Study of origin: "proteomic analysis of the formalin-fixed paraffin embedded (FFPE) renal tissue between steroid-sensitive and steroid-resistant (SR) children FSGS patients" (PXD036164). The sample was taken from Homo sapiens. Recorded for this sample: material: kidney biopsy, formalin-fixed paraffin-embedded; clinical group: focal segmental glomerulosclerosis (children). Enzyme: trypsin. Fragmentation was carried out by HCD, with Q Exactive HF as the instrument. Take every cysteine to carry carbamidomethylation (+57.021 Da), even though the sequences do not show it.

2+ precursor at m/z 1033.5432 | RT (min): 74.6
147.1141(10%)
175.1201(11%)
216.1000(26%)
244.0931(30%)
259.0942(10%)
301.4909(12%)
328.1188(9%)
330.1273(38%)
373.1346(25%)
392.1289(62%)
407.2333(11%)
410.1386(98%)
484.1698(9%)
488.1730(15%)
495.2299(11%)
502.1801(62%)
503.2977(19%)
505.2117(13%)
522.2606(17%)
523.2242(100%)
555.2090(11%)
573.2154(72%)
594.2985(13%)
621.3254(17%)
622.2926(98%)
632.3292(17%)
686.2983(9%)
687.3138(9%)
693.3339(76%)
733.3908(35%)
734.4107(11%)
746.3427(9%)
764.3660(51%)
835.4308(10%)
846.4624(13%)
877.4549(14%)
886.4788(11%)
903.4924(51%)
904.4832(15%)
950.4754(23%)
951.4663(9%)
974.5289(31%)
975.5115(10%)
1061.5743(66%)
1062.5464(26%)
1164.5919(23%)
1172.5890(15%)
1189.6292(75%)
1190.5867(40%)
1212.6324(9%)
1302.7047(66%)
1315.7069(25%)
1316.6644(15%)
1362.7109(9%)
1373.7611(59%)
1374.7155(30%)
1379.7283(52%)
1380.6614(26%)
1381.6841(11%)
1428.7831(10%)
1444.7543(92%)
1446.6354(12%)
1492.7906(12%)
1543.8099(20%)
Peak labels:
175.1201	y1
503.2977	y4
632.3292	y5
733.3908	y6
846.4624	y7
903.4924	y8
974.5289	y9
1061.5743	y10
1189.6292	y11
1302.7047	y12
1373.7611	y13
1444.7543	y14
410.1386	b3
523.2242	b4
622.2926	b5
693.3339	b6
764.3660	b7
877.4549	b8
886.4788	y8-NH3
1172.5890	y11-NH3
392.1289	b3-H2O
505.2117	b4-H2O
746.3427	b7-H2O
1316.6644	b13-NH3
495.2299	a4
594.2985	a5
216.1000	int. QS
Peptide call: [Formyl]-FSM[Oxidation]LVAAIQSAGLTETLNR (90%)
PTMs: formylation on the N-terminus and oxidation on M3
Error: +9.9 ppm
Intensity explained: 60%
Precursor neutral mass: 2065.072 Da